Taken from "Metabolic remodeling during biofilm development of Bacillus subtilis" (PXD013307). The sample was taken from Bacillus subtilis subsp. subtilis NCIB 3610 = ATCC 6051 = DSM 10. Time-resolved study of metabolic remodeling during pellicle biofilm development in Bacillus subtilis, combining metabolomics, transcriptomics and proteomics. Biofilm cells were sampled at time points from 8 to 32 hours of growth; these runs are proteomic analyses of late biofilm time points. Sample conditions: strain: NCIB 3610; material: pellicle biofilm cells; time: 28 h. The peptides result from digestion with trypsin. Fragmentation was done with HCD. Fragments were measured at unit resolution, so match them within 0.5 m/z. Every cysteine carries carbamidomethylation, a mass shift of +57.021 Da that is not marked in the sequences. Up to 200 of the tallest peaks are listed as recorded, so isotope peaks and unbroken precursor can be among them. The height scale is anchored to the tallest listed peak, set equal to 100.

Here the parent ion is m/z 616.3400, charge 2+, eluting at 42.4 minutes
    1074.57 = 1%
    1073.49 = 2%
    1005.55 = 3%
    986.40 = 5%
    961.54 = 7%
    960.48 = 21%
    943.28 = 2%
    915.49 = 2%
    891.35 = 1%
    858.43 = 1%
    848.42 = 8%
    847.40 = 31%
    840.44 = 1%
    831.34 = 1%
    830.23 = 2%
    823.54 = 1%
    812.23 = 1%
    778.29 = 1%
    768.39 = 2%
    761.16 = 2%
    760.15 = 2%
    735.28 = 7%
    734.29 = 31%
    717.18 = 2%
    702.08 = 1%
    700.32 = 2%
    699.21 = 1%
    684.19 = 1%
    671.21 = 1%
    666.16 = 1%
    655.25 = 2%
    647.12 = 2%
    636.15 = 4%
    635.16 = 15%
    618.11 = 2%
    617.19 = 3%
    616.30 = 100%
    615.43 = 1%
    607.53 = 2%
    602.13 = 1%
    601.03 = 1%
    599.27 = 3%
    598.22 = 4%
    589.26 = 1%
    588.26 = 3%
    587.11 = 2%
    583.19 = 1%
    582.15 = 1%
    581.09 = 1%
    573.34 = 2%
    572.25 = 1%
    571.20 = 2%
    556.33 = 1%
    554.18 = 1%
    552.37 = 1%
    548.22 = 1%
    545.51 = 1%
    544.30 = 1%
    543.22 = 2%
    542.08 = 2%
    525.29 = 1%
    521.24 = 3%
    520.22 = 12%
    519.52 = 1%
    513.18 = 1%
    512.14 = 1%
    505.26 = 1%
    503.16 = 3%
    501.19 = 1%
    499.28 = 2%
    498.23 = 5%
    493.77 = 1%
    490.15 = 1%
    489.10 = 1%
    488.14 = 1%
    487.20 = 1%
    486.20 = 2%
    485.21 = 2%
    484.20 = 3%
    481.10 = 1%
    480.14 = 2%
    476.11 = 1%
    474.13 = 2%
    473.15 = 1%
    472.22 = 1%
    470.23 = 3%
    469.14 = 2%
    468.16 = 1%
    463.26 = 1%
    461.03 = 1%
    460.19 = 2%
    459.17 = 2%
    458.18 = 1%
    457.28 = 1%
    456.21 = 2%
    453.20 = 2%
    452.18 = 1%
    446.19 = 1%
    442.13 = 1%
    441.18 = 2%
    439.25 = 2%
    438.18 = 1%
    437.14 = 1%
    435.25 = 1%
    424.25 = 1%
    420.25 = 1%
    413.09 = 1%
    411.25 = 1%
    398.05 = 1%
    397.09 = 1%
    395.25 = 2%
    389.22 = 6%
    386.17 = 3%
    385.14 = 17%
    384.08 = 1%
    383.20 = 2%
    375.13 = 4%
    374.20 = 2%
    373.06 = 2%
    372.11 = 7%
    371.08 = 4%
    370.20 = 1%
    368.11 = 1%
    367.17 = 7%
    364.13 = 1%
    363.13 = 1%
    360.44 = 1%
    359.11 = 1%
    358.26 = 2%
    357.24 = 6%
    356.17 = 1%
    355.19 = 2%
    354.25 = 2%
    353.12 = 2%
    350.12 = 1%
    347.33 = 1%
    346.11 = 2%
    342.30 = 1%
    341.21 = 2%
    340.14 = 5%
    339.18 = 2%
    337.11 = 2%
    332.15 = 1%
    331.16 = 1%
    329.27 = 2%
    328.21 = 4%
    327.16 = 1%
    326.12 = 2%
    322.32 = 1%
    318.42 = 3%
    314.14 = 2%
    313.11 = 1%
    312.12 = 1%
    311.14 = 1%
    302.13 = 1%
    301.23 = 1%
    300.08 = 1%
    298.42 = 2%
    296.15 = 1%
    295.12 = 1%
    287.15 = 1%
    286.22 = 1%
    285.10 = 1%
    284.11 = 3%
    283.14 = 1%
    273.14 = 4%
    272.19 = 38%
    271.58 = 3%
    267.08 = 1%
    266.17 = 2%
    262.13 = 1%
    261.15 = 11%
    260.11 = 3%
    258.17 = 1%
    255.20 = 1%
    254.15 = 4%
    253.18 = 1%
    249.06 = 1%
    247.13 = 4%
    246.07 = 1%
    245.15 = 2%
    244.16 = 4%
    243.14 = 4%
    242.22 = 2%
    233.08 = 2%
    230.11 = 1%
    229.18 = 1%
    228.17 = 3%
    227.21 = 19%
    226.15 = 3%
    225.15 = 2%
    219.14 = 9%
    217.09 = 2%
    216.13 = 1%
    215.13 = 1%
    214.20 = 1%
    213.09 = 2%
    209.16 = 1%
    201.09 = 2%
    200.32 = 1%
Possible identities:
- SAILLVDMQNK - very strong
PTMs: none
Monoisotopic mass: 1230.6642 Da
Precursor error: +1.0 ppm
Matched intensity: 39%
Bonds covered: 7 of 10
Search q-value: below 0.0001
From protein: SPbeta prophage-derived glycosyltransferase SunS (sunS, O31986)
Observed mass: 1230.665 Da
Stretches of unproven order: S1-I3, N10-K11
Labelled peaks: 261.15 y2, 389.22 y3, 520.22 y4, 635.16 y5, 734.29 y6, 847.40 y7, 960.48 y8, 272.19 b3, 385.14 b4, 498.23 b5, 243.14 y2-H2O, 371.08 y3-H2O, 372.11 y3-NH3, 254.15 b3-H2O, 367.17 b4-H2O, 244.16 a3, 357.24 a4, 368.11 b4-H2O 13C, 373.06 y3-NH3 13C, 386.17 b4 13C, 499.28 b5 13C, 521.24 y4 13C, 636.15 y5 13C, 735.28 y6 13C, 848.42 y7 13C, 961.54 y8 13C